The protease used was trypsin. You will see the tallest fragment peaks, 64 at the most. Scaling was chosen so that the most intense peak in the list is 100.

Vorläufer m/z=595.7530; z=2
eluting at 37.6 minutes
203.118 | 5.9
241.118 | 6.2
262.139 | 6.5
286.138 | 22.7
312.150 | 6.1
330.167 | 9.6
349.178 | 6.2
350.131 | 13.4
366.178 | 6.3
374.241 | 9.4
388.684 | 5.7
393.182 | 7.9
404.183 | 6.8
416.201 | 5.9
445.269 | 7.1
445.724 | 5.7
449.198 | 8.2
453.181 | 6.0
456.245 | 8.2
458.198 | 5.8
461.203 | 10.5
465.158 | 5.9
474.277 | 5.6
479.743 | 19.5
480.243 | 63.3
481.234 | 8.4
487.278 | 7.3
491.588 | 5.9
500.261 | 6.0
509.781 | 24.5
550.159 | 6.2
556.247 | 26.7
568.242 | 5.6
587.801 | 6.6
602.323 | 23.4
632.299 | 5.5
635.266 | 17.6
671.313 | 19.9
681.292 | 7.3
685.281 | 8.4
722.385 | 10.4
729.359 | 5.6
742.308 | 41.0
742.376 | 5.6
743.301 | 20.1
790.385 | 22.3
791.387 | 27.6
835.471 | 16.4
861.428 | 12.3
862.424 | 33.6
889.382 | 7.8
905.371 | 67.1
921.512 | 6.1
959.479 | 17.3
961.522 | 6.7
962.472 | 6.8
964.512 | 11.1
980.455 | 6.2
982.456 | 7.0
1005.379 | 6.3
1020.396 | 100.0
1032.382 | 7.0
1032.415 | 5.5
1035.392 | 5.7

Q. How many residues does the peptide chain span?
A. 9 amino acid residues.

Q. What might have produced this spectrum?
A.
1. (cam)-IDYGEYMDK 0.90

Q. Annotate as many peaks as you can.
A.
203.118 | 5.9 ?
241.118 | 6.2 ?
262.139 | 6.5 y2+
286.138 | 22.7 b2+
312.150 | 6.1 ?
330.167 | 9.6 ?
349.178 | 6.2 ?
350.131 | 13.4 int. YGE
366.178 | 6.3 ?
374.241 | 9.4 ?
388.684 | 5.7 ?
393.182 | 7.9 y3+
404.183 | 6.8 ?
416.201 | 5.9 ?
445.269 | 7.1 ?
445.724 | 5.7 ?
449.198 | 8.2 b3+
453.181 | 6.0 y7++
456.245 | 8.2 ?
458.198 | 5.8 ?
461.203 | 10.5 ?
465.158 | 5.9 int. DYGE
474.277 | 5.6 ?
479.743 | 19.5 ?
480.243 | 63.3 ?
481.234 | 8.4 ?
487.278 | 7.3 ?
491.588 | 5.9 ?
500.261 | 6.0 ?
509.781 | 24.5 ?
550.159 | 6.2 ?
556.247 | 26.7 y4+
568.242 | 5.6 ?
587.801 | 6.6 ?
602.323 | 23.4 ?
632.299 | 5.5 ?
635.266 | 17.6 b5+
671.313 | 19.9 ?
681.292 | 7.3 ?
685.281 | 8.4 y5+
722.385 | 10.4 ?
729.359 | 5.6 ?
742.308 | 41.0 y6+
742.376 | 5.6 ?
743.301 | 20.1 ?
790.385 | 22.3 ?
791.387 | 27.6 ?
835.471 | 16.4 ?
861.428 | 12.3 ?
862.424 | 33.6 ?
889.382 | 7.8 ?
905.371 | 67.1 y7+
921.512 | 6.1 ?
959.479 | 17.3 ?
961.522 | 6.7 ?
962.472 | 6.8 ?
964.512 | 11.1 ?
980.455 | 6.2 ?
982.456 | 7.0 ?
1005.379 | 6.3 ?
1020.396 | 100.0 y8+
1032.382 | 7.0 ?
1032.415 | 5.5 ?
1035.392 | 5.7 ?